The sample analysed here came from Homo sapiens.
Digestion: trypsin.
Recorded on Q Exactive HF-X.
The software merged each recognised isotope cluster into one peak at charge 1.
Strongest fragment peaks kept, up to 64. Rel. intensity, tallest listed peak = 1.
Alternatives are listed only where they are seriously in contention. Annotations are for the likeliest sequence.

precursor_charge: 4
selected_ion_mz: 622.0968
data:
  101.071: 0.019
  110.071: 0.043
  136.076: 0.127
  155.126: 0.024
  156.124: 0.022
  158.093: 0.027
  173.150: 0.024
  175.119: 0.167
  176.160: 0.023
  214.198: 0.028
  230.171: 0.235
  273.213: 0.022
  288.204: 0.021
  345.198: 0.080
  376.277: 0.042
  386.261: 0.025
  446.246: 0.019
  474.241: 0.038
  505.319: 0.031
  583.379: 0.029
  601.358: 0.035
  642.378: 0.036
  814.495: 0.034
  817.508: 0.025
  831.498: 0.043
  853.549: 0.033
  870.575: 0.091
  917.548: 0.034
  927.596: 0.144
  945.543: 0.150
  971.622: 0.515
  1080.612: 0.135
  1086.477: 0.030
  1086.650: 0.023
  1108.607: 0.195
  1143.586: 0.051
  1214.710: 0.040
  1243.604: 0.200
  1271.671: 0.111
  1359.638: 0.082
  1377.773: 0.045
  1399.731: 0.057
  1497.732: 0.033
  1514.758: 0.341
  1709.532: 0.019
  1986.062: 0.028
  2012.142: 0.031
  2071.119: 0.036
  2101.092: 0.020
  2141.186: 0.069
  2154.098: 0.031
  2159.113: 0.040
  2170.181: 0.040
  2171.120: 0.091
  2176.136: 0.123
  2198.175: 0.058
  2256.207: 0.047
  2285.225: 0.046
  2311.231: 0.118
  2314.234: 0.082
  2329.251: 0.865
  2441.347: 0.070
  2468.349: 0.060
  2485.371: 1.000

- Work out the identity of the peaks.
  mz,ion
175.119,y1
288.204,y2
870.575,y5
971.622,y6
1086.650,y7
1214.710,y8
1377.773,y9
2012.142,y12
2141.186,y13
345.198,b1
474.241,b2
831.498,b3
945.543,b4
1108.607,b5
1271.671,b6
1399.731,b7
1514.758,b8
2198.175,b12
158.093,y1-NH3
853.549,y5-NH3
1497.732,b8-NH3
446.246,a2
917.548,a4
1080.612,a5
2170.181,a12
2485.371,parent
583.379,int(PK[TMT6plex]Q)
101.071,imm(Q)
136.076,imm(Y)
230.171,whole tag

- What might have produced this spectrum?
  1) [TMT6plex]-DEK[TMT6plex]NYYQDTPK[TMT6plex]QIR (0.99)

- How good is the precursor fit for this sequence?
  Since the calculated m/z is 622.0968, the error works out to 0.0 ppm.

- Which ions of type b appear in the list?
  b1, b2, b3, b4, b5, b6, b7, b8 and b12.